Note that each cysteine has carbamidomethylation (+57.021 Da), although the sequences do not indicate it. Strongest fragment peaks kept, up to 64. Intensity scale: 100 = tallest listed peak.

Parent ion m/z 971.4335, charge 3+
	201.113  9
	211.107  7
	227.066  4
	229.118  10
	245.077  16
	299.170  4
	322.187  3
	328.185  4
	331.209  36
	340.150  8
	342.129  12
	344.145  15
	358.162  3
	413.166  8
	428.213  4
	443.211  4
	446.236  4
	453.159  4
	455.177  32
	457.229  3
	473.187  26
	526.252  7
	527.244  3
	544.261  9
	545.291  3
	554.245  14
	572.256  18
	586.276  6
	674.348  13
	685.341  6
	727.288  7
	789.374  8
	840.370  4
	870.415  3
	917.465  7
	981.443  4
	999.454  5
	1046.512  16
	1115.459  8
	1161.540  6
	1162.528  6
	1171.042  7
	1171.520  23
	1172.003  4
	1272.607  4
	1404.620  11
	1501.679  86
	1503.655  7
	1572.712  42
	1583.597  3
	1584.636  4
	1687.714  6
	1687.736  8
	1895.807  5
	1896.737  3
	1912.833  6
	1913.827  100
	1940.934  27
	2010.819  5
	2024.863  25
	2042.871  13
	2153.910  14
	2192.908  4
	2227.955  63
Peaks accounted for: 331.209 is y(3) +GVR; 446.236 is y(4) +D; 674.348 is y(6) +EV; 789.374 is y(7) +D; 917.465 is y(8) +K; 1046.512 is y(9) +E; 1161.540 is y(10) +D; 1404.620 is y(13) +GGE; 1501.679 is y(14) +P; 1572.712 is y(15) +A; 1687.736 is y(16) +D; 1913.827 is y(18) +PE; 2042.871 is y(19) +E; 2227.955 is y(21) +GQ; 229.118 is b(2) +EV; 358.162 is b(3) +E; 473.187 is b(4) +D; 572.256 is b(5) +V; 685.341 is b(6) +L; 870.415 is b(8) +GQ; 999.454 is b(9) +E; 1895.807 is y(18)-18; 2024.863 is y(19)-18; 2153.910 is y(20)-17; 211.107 is b(2)-18; 340.150 is b(3)-18; 455.177 is b(4)-18; 554.245 is b(5)-18; 981.443 is b(9)-18; 544.261 is a(5); 227.066 is int. ED-18; 245.077 is int. ED; 299.170 is int. LGQ; 328.185 is int. DVL; 342.129 is int. PED; 344.145 is int. VED; 413.166 is int. PEDA; 428.213 is int. LGQE; 443.211 is int. VEDV; 457.229 is int. EDVL
Interpretation: EVEDVLGQEPEDAPGGEDEKDEVDGVR [0.99]
PTMs: none | Chemical formula: C119H186N32O53 | Theoretical neutral mass: 2911.2843 Da | Mass error: -1.9 ppm | Backbone bonds with an ion: 18 of 26 | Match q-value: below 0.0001 | Protein match: SKI2 protein (SMACR_06856, A0A8S8ZM36) | Protein positions: 228-254 | Species: Sordaria macrospora | Residues whose order the peaks leave open: E1-V2, G7-Q8, P10-E11, G15-E17, E22-V23, G25-R27

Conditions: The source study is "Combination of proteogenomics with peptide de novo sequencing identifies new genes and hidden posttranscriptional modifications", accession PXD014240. Source organism: Sordaria macrospora. Conditions of this sample: strain: R19027 (wild type); genotype: wild type; genome: PRJNA391581; material: mycelium; time: 7 days; medium: BMM liquid medium; method: trypsin digestion, pH 8. Protease for the digest: trypsin.